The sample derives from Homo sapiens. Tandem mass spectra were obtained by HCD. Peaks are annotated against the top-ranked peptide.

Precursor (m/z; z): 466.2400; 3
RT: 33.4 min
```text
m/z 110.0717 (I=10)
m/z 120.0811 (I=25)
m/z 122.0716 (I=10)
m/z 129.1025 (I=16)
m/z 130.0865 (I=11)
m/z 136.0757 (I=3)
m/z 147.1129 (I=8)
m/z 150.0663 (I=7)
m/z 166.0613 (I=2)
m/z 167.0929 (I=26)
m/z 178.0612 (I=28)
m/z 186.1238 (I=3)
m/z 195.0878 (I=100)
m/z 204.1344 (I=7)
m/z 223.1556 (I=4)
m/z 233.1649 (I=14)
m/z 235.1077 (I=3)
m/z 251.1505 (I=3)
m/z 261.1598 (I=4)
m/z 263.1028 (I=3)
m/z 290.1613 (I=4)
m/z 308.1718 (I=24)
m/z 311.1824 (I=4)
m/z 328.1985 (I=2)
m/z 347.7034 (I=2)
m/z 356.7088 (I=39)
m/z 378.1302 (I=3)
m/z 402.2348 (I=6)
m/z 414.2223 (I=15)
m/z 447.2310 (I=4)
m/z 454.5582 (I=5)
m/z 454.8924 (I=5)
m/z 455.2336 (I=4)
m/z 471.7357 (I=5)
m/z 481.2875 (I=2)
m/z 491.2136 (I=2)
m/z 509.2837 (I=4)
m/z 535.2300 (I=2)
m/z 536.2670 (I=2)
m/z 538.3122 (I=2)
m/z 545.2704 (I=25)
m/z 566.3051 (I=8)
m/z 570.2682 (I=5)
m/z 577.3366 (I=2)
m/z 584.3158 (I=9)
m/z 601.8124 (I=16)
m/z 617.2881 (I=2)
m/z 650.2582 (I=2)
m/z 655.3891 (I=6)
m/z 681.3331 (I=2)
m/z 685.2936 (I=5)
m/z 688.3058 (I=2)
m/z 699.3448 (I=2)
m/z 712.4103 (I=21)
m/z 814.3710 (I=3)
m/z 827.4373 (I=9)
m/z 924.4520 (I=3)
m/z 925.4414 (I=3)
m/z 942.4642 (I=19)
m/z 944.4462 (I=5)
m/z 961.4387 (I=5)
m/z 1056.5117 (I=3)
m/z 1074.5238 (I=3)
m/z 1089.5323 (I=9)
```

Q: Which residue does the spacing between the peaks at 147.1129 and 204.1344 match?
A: Gap 57.0215: glycine (G), residue mass 57.0215.

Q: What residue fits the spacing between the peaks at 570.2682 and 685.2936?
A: With a residue mass of 115.0269, aspartate (D) matches the gap of 115.0254.

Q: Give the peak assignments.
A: 147.11 = y(1) | 204.13 = y(2) | 402.23 = y(4) | 655.39 = y(6) | 328.20 = y(6)(2+) | 712.41 = y(7) | 356.71 = y(7)(2+) | 827.44 = y(8) | 414.22 = y(8)(2+) | 942.46 = y(9) | 471.74 = y(9)(2+) | 1089.53 = y(10) | 545.27 = y(10)(2+) | 601.81 = y(11)(2+) | 447.23 = y(12)(3+) | 195.09 = b(2) | 308.17 = b(3) | 570.27 = b(5) | 685.29 = b(6) | 129.10 = y(1)-18 | 130.09 = y(1)-17 | 186.12 = y(2)-18 | 347.70 = y(7)-18(2+) | 924.45 = y(9)-18 | 925.44 = y(9)-17 | 536.27 = y(10)-18(2+) | 290.16 = b(3)-18 | 617.29 = b(12)-17(2+) | 167.09 = a(2) | 223.16 = HI-28 internal | 233.16 = IF-28 internal | 235.11 = FD-28 internal | 251.15 = HI internal | 261.16 = IF internal | 263.10 = FD internal | 311.18 = GPR internal | 378.13 = FDD internal | 491.21 = IFDD internal | 509.28 = PRPTG internal | 110.07 = immonium H | 120.08 = immonium F

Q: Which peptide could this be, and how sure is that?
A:
  GHIFDDGPRPTGK | confident, 99%